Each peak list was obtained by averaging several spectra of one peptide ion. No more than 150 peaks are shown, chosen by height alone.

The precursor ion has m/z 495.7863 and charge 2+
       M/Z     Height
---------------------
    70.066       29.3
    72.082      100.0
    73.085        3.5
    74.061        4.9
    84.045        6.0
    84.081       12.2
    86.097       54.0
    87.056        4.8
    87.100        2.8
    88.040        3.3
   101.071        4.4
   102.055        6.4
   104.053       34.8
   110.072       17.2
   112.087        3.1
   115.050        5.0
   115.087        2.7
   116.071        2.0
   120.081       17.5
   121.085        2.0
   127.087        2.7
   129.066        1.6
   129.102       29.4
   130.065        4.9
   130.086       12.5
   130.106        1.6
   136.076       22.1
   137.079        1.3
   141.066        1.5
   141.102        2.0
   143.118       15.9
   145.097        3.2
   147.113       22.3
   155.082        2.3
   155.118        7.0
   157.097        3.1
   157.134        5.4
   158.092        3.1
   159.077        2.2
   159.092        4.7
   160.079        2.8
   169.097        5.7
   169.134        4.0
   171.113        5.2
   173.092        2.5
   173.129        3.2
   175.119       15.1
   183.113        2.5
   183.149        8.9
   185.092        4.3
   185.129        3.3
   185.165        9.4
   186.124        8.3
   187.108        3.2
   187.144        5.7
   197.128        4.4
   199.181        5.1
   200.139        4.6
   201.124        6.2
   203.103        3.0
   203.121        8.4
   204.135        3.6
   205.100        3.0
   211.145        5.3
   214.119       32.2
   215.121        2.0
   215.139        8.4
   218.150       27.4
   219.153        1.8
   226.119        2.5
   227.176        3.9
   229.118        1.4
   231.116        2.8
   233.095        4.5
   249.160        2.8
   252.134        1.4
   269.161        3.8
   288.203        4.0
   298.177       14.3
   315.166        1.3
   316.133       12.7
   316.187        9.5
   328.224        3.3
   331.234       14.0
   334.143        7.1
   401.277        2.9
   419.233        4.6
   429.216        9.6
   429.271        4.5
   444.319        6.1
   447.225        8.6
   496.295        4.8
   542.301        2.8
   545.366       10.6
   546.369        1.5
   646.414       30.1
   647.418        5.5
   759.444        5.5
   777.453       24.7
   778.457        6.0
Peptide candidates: {"GGVMTTLIAK": "confident, 99%"}
Theoretical neutral mass: 989.5580 Da
Backbone bonds with an ion: 8 of 9
From protein: Chaperone protein DnaK (dnaK, P0A6Y8)
Residues the ladder does not order: none
Peak labels:
ion	m/z
imm V	72.082
imm V+i	73.085
imm T	74.061
imm K-NH3	84.081
imm L/I	86.097
a2	87.056
imm L/I+i	87.100
imm M	104.053
b2	115.050
y1-H2O	129.102
y1-NH3	130.086
y1-H2O+i	130.106
y1	147.113
internal GV	157.097
internal IA-CO	157.134
internal TT-H2O	185.092
internal IA	185.129
a3	186.124
internal TL-CO	187.144
internal TL-H2O	197.128
internal LI-CO	199.181
y2-H2O	200.139
y2-NH3	201.124
internal TT	203.103
internal VM-CO	203.121
internal MT-CO	205.100
b3	214.119
b3+i	215.121
internal TL	215.139
y2	218.150
y2+i	219.153
internal LI	227.176
internal VM	231.116
internal MT	233.095
internal TTL-H2O	298.177
internal MTT-H2O	316.133
internal TTL	316.187
internal TLI	328.224
y3	331.234
internal MTT	334.143
internal TTLI	429.271
y4	444.319
internal MTTL	447.225
y5	545.366
y5+i	546.369
y6	646.414
y6+i	647.418
y7-H2O	759.444
y7	777.453
y7+i	778.457

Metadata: This one is from Escherichia coli. MS/MS fragmentation: HCD.